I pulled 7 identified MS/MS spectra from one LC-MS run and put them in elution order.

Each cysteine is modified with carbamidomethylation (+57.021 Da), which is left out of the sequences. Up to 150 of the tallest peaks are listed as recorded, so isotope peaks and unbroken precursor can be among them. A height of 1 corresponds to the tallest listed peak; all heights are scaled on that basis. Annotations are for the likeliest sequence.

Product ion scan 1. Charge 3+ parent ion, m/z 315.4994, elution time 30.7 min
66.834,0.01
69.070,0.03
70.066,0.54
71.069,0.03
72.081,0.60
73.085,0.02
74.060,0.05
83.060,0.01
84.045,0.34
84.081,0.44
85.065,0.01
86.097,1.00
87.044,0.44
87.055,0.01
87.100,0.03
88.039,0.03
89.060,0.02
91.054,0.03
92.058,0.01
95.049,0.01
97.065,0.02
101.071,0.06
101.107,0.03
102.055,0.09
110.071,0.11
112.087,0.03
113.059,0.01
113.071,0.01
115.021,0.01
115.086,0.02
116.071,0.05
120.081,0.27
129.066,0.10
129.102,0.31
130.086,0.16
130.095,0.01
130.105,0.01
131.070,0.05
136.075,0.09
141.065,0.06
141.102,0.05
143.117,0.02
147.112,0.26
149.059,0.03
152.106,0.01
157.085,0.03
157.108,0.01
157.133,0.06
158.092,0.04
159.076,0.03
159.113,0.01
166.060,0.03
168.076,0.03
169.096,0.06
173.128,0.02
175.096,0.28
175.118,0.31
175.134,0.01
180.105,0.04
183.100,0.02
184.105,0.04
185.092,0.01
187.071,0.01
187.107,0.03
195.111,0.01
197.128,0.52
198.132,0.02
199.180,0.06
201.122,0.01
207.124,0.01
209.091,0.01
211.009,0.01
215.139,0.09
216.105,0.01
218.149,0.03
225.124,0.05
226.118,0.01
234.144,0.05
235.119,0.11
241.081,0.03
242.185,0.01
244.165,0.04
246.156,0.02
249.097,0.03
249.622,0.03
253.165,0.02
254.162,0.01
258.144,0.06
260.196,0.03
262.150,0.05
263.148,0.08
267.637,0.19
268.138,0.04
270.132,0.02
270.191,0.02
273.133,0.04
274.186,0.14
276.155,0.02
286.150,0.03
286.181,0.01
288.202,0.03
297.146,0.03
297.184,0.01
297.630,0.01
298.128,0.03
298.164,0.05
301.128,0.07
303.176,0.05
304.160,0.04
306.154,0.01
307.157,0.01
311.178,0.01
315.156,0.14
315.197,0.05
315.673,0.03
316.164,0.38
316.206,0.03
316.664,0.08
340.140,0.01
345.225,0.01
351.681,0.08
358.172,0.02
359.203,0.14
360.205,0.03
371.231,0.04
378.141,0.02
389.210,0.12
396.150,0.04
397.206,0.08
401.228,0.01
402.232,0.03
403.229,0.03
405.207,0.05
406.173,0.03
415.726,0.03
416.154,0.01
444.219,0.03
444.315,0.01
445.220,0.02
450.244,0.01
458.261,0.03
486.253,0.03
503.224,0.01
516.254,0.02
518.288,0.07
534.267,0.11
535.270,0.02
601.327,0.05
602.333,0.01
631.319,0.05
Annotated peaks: 147.112 -> y1 +K; 74.060 -> y1²⁺; 234.144 -> y2 +S; 397.206 -> y3 +Y; 534.267 -> y4 +H; 267.637 -> y4²⁺; 631.319 -> y5 +P; 351.681 -> y6²⁺ +A; 129.102 -> y1-H2O; 130.086 -> y1-NH3; 516.254 -> y4-H2O; 225.124 -> b2-H2O; 102.055 -> a1; 215.139 -> a2; 306.154 -> int APH; 70.066 -> P immonium; 84.045 -> E-H2O immonium; 84.081 -> K-NH3 immonium; 86.097 -> L/I immonium; 101.107 -> K immonium; 110.071 -> H immonium; 136.075 -> Y immonium; 71.069 -> P immonium 13C; 87.100 -> L/I immonium 13C; 130.105 -> y1-H2O 13C; 268.138 -> y4²⁺ 13C; 535.270 -> y4 13C
Putative IDs:
1) ELAPHYSK (confidence 0.99)
Chemical formula: C43H65N11O13 | Cleavages seen: 6 of 7 | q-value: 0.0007 | From protein: Innate immunity activator protein (Inava, Q7TN12) | Location: 502-509

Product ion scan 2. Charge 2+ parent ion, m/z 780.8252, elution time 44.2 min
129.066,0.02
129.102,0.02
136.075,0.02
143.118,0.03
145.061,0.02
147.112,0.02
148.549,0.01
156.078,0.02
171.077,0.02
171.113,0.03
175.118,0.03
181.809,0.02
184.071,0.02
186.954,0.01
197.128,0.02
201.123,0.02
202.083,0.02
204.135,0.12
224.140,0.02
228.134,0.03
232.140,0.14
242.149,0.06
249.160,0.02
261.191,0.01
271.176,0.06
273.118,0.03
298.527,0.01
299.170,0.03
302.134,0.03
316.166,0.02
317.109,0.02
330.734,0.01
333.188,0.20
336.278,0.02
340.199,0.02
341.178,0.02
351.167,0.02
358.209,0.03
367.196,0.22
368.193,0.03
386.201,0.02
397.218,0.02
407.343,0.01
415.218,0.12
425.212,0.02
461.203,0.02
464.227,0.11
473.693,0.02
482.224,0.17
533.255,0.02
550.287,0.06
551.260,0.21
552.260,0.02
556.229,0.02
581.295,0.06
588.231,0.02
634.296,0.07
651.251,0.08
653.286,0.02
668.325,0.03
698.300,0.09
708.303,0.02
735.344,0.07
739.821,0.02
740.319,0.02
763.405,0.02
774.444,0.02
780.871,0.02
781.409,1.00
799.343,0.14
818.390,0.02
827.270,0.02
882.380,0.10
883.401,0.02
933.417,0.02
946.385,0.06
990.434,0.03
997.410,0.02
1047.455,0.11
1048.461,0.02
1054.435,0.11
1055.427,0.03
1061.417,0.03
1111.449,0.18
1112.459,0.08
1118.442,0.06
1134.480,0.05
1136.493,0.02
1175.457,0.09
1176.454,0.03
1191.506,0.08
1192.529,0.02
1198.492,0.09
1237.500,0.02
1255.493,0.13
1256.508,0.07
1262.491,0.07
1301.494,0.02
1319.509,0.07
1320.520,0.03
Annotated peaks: 175.118 -> y1 +R; 232.140 -> y2 +G; 333.188 -> y3 +T; 464.227 -> y4 +M; 551.260 -> y5 +S; 698.300 -> y6 +M(ox); 799.343 -> y7 +T; 946.385 -> y8 +M(ox); 473.693 -> y8²⁺; 1061.417 -> y9 +D; 1118.442 -> y10 +G; 1175.457 -> y11 +G; 588.231 -> y11²⁺; 1262.491 -> y12 +S; 1319.509 -> y13 +G; 129.066 -> b2 +AG; 242.149 -> b3 +L; 299.170 -> b4 +G; 386.201 -> b5 +S; 316.166 -> y3-NH3; 533.255 -> y5-H2O; 634.296 -> y6-CH4SO; 735.344 -> y7-CH4SO; 882.380 -> y8-CH4SO; 997.410 -> y9-CH4SO; 1054.435 -> y10-CH4SO; 1111.449 -> y11-CH4SO; 556.229 -> y11-CH4SO²⁺; 1301.494 -> y13-H2O; 651.251 -> y13-H2O²⁺; 224.140 -> b3-H2O; 368.193 -> b5-H2O; 425.212 -> b6-H2O; 271.176 -> a4; 358.209 -> a5; 184.071 -> int GSG-H2O; 202.083 -> int GSG; 228.134 -> int GLG; 317.109 -> int SGGD; 552.260 -> y5 13C; 1112.459 -> y11-CH4SO 13C; 1176.454 -> y11 13C; 1320.520 -> y13 13C
Putative IDs:
1) AGLGSGGDM(ox)TM(ox)SMTGR (confidence 0.98)
Chemical formula: C58H101N19O25S3 | Cleavages seen: 14 of 15 | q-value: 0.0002 | From protein: Coiled-coil domain-containing protein 9 (Ccdc9, Q8VC31) | Location: 242-257

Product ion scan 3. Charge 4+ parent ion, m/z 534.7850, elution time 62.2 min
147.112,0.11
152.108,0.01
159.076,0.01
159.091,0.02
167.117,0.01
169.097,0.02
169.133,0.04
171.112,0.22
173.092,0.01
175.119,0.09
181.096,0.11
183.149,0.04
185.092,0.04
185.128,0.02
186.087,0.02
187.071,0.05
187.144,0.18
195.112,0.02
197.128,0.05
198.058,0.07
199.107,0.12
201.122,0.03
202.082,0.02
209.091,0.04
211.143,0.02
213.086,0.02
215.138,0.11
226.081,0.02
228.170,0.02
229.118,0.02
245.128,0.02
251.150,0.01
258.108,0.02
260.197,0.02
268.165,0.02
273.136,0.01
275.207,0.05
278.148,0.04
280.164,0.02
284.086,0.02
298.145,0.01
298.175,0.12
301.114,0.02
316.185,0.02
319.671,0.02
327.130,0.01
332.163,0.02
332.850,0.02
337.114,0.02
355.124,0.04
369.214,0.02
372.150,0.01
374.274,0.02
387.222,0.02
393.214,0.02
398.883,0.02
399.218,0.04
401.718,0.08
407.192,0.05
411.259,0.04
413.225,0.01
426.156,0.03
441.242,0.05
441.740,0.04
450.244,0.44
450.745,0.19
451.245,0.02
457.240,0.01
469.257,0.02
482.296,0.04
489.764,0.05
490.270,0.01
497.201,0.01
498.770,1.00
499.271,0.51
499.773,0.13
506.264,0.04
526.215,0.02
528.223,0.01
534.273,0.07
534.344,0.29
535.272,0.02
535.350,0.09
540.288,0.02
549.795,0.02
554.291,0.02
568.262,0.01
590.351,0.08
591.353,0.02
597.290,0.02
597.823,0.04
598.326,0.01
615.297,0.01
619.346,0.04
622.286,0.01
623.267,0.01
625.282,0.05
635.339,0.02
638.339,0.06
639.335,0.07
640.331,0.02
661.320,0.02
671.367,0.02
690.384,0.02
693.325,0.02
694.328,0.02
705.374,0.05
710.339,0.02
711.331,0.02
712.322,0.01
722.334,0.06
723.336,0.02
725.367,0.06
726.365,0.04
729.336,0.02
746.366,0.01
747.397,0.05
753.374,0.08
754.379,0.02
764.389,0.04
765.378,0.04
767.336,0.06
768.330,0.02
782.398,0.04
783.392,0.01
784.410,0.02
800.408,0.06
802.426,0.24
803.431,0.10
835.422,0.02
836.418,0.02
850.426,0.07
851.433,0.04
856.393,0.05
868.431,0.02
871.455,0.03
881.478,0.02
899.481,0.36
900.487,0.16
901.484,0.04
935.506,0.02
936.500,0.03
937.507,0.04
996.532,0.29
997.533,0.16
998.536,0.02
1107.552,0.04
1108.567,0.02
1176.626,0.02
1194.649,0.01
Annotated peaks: 147.112 -> y1 +K; 275.207 -> y2 +K; 374.274 -> y3 +V; 590.351 -> y5 +SE; 705.374 -> y6 +D; 802.426 -> y7 +P; 401.718 -> y7²⁺; 899.481 -> y8 +P; 450.244 -> y8²⁺; 996.532 -> y9 +P; 498.770 -> y9²⁺; 332.850 -> y9³⁺; 1194.649 -> y11 +PT; 597.823 -> y11²⁺; 398.883 -> y11³⁺; 215.138 -> b2 +LT; 316.185 -> b3 +T; 671.367 -> b7; 800.408 -> b8 +E; 871.455 -> b9 +A; 784.410 -> y7-H2O; 881.478 -> y8-H2O; 441.242 -> y8-H2O²⁺; 489.764 -> y9-H2O²⁺; 540.288 -> y10-H2O²⁺; 1176.626 -> y11-H2O; 753.374 -> y15-NH3²⁺; 197.128 -> b2-H2O; 298.175 -> b3-H2O; 411.259 -> b4-H2O; 482.296 -> b5-H2O; 782.398 -> b8-H2O; 187.144 -> a2; 159.076 -> int GE-CO; 167.117 -> int PP-CO; 169.097 -> int AP; 171.112 -> int PT-CO; 181.096 -> int PT-H2O; 185.092 -> int PD-CO; 185.128 -> int LA; 186.087 -> int AN; 187.071 -> int GE; 195.112 -> int PP; 199.107 -> int PT; 201.122 -> int EV-CO; 213.086 -> int PD; 229.118 -> int EV; 258.108 -> int GEA; 301.114 -> int NGE; 372.150 -> int ANGE; 387.222 -> int TTLA; 393.214 -> int PTPP; 407.192 -> int PPPD; 526.215 -> int PPDSE; 623.267 -> int PPPDSE; 625.282 -> int PPDSEV; 441.740 -> y8-H2O²⁺ 13C; 450.745 -> y8²⁺ 13C; 451.245 -> y8²⁺ 13C2; 490.270 -> y9-H2O²⁺ 13C; 499.271 -> y9²⁺ 13C; 499.773 -> y9²⁺ 13C2; 591.353 -> y5 13C; 598.326 -> y11²⁺ 13C; 803.431 -> y7 13C; 900.487 -> y8 13C; 901.484 -> y8 13C2; 997.533 -> y9 13C; 998.536 -> y9 13C2
Putative IDs:
1) LTTLANGEAAPTPPPDSEVKK (confidence 0.99)
Chemical formula: C93H154N24O33 | Cleavages seen: 14 of 20 | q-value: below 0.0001 | From protein: ATP-dependent RNA helicase DDX18 (Ddx18, Q8K363) | Location: 90-110
Probably mixed in: KVEEENQGAIDMIK/3 at m/z 535.27, with 228.170 -> b2; 260.197 -> y2; 506.264 -> y4; 615.297 -> b5; 619.346 -> y5; 690.384 -> y6; 729.336 -> b6

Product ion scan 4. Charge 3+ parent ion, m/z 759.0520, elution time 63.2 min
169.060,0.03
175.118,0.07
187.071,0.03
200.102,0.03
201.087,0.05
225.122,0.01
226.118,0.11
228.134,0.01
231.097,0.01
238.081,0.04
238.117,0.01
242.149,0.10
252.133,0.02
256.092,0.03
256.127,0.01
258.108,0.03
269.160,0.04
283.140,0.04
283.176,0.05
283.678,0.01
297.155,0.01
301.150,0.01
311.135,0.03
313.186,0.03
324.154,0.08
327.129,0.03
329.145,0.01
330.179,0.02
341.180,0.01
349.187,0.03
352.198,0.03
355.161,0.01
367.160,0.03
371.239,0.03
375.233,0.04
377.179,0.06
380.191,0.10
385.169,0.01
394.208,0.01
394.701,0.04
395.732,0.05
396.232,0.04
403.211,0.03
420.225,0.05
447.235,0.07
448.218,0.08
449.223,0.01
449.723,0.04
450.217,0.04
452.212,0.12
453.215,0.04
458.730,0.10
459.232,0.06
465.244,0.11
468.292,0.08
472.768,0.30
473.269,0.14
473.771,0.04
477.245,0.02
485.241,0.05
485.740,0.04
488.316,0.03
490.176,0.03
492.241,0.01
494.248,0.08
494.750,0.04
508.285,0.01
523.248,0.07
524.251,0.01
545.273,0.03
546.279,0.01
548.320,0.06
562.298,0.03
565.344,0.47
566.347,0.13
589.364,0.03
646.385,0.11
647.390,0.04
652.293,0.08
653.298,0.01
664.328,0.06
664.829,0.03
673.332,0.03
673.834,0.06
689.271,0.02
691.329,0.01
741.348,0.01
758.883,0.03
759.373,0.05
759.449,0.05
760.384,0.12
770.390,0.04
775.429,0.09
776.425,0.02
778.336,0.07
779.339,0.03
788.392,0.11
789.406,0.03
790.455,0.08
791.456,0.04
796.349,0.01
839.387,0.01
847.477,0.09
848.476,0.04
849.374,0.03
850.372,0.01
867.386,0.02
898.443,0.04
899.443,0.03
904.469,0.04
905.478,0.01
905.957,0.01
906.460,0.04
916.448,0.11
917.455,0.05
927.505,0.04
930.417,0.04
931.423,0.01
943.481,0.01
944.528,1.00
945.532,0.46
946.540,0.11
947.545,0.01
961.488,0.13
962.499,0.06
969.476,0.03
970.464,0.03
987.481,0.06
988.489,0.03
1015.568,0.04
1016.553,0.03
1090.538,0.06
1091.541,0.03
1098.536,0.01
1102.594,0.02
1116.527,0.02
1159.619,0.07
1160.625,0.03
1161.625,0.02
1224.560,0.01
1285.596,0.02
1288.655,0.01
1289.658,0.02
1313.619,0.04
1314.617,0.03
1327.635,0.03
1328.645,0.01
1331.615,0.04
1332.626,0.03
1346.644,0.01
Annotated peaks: 175.118 -> y1 +R; 371.239 -> y3 +PV; 468.292 -> y4 +P; 565.344 -> y5 +P; 283.176 -> y5²⁺; 790.455 -> y7 +PQ; 395.732 -> y7²⁺; 847.477 -> y8 +G; 944.528 -> y9 +P; 472.768 -> y9²⁺; 1015.568 -> y10 +A; 508.285 -> y10²⁺; 1102.594 -> y11 +S; 1159.619 -> y12 +G; 1288.655 -> y13 +E; 905.957 -> y18²⁺; 226.118 -> b2 +QP; 297.155 -> b3 +A; 394.208 -> b4 +P; 465.244 -> b5 +A; 562.298 -> b6 +P; 788.392 -> b8 +PE; 916.448 -> b9 +Q; 987.481 -> b10 +A; 1116.527 -> b11 +E; 1331.615 -> b14 +GSA; 548.320 -> y5-NH3; 927.505 -> y9-NH3; 377.179 -> b4-NH3; 447.235 -> b5-H2O; 448.218 -> b5-NH3; 545.273 -> b6-NH3; 898.443 -> b9-H2O; 969.476 -> b10-H2O; 970.464 -> b10-NH3; 1313.619 -> b14-H2O; 269.160 -> a3; 169.060 -> int EG-H2O; 187.071 -> int EG; 200.102 -> int QA; 201.087 -> int AE; 238.117 -> int SAP-H2O; 252.133 -> int PGP; 256.127 -> int SAP; 258.108 -> int EQ; 283.140 -> int GPQ; 311.135 -> int EQA-H2O; 324.154 -> int PPE; 329.145 -> int EQA; 355.161 -> int PEQ; 380.191 -> int PGPQ; 420.225 -> int PQPP; 452.212 -> int PPEQ; 477.245 -> int PGPQP; 492.241 -> int PAPPE; 523.248 -> int PPEQA; 652.293 -> int PPEQAE; 283.678 -> y5²⁺ 13C; 396.232 -> y7²⁺ 13C; 449.223 -> b5-NH3 13C; 453.215 -> int PPEQ 13C; 473.269 -> y9²⁺ 13C; 473.771 -> y9²⁺ 13C2; 524.251 -> int PPEQA 13C; 546.279 -> b6-NH3 13C; 566.347 -> y5 13C; 653.298 -> int PPEQAE 13C; 791.456 -> y7 13C; 848.476 -> y8 13C; 899.443 -> b9-H2O 13C; 917.455 -> b9 13C; 945.532 -> y9 13C; 946.540 -> y9 13C2; 947.545 -> y9 13C3; 988.489 -> b10 13C; 1160.625 -> y12 13C; 1161.625 -> y12 13C2; 1314.617 -> b14-H2O 13C; 1332.626 -> b14 13C
Putative IDs:
1) QPAPAPPEQAEGSAPGPQPPPVR (confidence 0.99)
Chemical formula: C100H155N29O32 | Cleavages seen: 18 of 22 | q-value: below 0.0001 | From protein: Forkhead box protein C1 (Foxc1, Q61572) | Location: 202-224

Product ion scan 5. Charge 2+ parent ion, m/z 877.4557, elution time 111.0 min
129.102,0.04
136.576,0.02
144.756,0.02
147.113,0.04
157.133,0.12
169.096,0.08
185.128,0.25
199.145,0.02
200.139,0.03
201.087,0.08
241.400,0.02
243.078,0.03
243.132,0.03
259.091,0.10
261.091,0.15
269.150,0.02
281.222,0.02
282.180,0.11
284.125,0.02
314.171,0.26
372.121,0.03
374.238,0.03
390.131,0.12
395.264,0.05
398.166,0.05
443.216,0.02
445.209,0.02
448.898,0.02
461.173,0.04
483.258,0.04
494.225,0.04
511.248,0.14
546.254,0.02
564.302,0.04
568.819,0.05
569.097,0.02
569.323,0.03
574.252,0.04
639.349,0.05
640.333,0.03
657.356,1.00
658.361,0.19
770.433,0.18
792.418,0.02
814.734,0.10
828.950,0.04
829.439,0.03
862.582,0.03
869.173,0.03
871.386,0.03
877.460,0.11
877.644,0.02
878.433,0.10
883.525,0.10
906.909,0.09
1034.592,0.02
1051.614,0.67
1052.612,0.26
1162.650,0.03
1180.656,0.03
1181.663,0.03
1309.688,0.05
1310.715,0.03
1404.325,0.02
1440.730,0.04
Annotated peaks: 147.113 -> y1 +K; 374.238 -> y3 +NI; 657.356 -> y6 +PGE; 770.433 -> y7 +L; 883.525 -> y8 +L; 1051.614 -> y10 +PA; 1180.656 -> y11 +E; 1309.688 -> y12 +E; 1440.730 -> y13 +M; 185.128 -> b2 +LA; 314.171 -> b3 +E; 445.209 -> b4 +M; 574.252 -> b5 +E; 871.386 -> b8 +EPA; 129.102 -> y1-H2O; 639.349 -> y6-H2O; 640.333 -> y6-NH3; 1034.592 -> y10-NH3; 1162.650 -> y11-H2O; 157.133 -> a2; 546.254 -> a5; 169.096 -> int PA; 201.087 -> int AE; 243.078 -> int EM-H2O; 259.091 -> int EE; 261.091 -> int EM; 282.180 -> int PAL; 284.125 -> int PGE; 372.121 -> int EME-H2O; 390.131 -> int EME; 395.264 -> int PALL; 398.166 -> int PGEN; 511.248 -> int PGENI; 658.361 -> y6 13C; 1052.612 -> y10 13C; 1181.663 -> y11 13C
Putative IDs:
1) LAEMEEPALLPGENIK (confidence 0.99)
Chemical formula: C77H128N18O26S | Cleavages seen: 10 of 15 | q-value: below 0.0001 | From protein: Phosphatidylinositol-3,5-bisphosphate 3-phosphatase MTMR2 (Mtmr2, Q9Z2D1) | Location: 70-85

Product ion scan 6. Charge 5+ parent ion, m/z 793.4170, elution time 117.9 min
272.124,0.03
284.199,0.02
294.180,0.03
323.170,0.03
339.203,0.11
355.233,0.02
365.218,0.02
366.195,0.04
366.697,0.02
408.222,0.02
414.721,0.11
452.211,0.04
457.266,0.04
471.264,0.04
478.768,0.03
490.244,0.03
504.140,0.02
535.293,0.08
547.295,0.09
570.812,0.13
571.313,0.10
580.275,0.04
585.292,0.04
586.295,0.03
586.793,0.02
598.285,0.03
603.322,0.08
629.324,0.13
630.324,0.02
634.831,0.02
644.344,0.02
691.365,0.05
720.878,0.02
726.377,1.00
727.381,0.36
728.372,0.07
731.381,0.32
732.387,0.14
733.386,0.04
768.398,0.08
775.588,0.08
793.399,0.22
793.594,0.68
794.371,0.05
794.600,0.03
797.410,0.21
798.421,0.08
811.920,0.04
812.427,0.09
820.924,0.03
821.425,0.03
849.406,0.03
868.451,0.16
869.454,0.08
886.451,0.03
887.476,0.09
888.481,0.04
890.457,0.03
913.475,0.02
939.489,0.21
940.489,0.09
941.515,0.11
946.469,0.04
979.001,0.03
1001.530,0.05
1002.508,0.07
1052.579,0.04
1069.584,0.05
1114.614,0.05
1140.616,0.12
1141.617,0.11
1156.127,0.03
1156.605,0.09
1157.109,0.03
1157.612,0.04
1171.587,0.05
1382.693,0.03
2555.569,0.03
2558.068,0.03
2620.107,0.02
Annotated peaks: 629.324 -> y5; 726.377 -> y6 +P; 797.410 -> y7 +A; 868.451 -> y8 +A; 939.489 -> y9 +A; 1052.579 -> y10 +L; 490.244 -> b5; 603.322 -> b6 +I; 731.381 -> b7 +Q; 366.195 -> b7²⁺; 414.721 -> b8²⁺ +P; 941.515 -> b9 +L; 471.264 -> b9²⁺; 1069.584 -> b10 +Q; 535.293 -> b10²⁺; 1140.616 -> b11 +A; 570.812 -> b11²⁺; 946.469 -> y18-H2O²⁺; 323.170 -> int PQP; 339.203 -> int IQP; 452.211 -> int PPQE; 580.275 -> int PPQEQ; 366.697 -> b7²⁺ 13C; 571.313 -> b11²⁺ 13C; 630.324 -> y5 13C; 727.381 -> y6 13C; 732.387 -> b7 13C; 733.386 -> b7 13C2; 869.454 -> y8 13C; 940.489 -> y9 13C; 1141.617 -> b11 13C
Putative IDs:
1) SPHPAIQPLQAPQPAVHVQGQEPLTASMLAAAPPQEQK (confidence 0.90)
Chemical formula: C175H280N50O53S | Cleavages seen: 13 of 37 | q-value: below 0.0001 | From protein: Polyadenylate-binding protein (Pabpc4, Q6PHQ9) | Location: 547-584

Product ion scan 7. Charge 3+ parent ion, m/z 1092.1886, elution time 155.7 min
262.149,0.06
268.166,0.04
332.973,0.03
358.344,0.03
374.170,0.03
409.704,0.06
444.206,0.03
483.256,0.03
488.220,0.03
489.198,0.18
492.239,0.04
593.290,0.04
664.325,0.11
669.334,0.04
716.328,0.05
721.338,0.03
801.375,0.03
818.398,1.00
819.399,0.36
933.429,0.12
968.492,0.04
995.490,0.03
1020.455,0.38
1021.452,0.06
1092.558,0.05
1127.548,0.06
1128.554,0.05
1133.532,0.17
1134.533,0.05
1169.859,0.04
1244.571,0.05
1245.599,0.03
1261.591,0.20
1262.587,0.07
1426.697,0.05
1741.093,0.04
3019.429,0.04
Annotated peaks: 262.149 -> y2 +SR; 492.239 -> y4 +TE; 593.290 -> y5 +T; 664.325 -> y6 +A; 721.338 -> y7 +G; 818.398 -> y8 +P; 409.704 -> y8²⁺; 933.429 -> y9 +D; 1020.455 -> y10 +S; 1133.532 -> y11 +I; 1261.591 -> y12 +Q; 968.492 -> b9; 1426.697 -> b14; 374.170 -> y3-NH3; 801.375 -> y8-NH3; 1244.571 -> y12-NH3; 268.166 -> int PVA; 444.206 -> int QISD; 483.256 -> int PVASQ; 489.198 -> int PFED; 669.334 -> int PVASQW; 716.328 -> int PFEDVQ; 819.399 -> y8 13C; 1021.452 -> y10 13C; 1134.533 -> y11 13C; 1262.587 -> y12 13C
Putative IDs:
1) DALPVASQWGSSLNPFEDVQISDPGATTESR (confidence 0.90)
Chemical formula: C141H216N38O52 | Cleavages seen: 12 of 30 | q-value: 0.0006 | From protein: Rab11 family-interacting protein 1 (Rab11fip1, Q9D620) | Location: 486-516

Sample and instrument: Sample: Mus musculus. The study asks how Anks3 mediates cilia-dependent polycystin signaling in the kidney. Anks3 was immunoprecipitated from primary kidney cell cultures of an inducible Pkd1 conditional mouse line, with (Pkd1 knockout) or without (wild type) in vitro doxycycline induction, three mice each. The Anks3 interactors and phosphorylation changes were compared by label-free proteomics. Sample conditions: strain: Pkd1 flox/flox; Pax8rtTA; TetOCre; material: primary kidney cell culture; extract: anti-Anks3 immunoprecipitate, 75 kDa gel band. Proteolysis was carried out with trypsin. The mass spectrometer used for acquisition was Q Exactive Plus.